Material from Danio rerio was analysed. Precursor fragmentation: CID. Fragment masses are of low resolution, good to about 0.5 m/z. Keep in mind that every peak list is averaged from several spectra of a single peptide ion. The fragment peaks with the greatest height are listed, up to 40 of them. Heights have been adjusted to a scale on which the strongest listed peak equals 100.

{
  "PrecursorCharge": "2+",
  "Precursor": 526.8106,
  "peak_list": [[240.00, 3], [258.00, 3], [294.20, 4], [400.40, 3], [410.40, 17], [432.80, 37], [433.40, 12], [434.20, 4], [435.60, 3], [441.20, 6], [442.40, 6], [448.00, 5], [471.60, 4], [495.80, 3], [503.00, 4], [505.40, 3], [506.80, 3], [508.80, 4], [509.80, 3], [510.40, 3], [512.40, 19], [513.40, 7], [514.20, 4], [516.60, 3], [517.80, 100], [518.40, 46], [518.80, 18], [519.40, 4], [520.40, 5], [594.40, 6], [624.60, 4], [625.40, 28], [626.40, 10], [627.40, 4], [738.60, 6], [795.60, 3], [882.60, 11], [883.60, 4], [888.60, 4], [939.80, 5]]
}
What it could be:
1. LGSGLLAFFK (firm, 99%)
Modified residues: none
Monoisotopic mass: 1051.6066 Da
Backbone bonds with an ion: 8 of 9
What each peak is: 294.20 (y2); 441.20 (y3); 512.40 (y4); 625.40 (y5); 738.60 (y6); 795.60 (y7); 882.60 (y8); 939.80 (y9); 432.80 (y8-H2O 2+); 410.40 (b5-H2O); 594.40 (b7-H2O); 888.60 (b9-H2O); 517.80 (precursor-H2O 2+); 626.40 (y5 isotope); 883.60 (y8 isotope)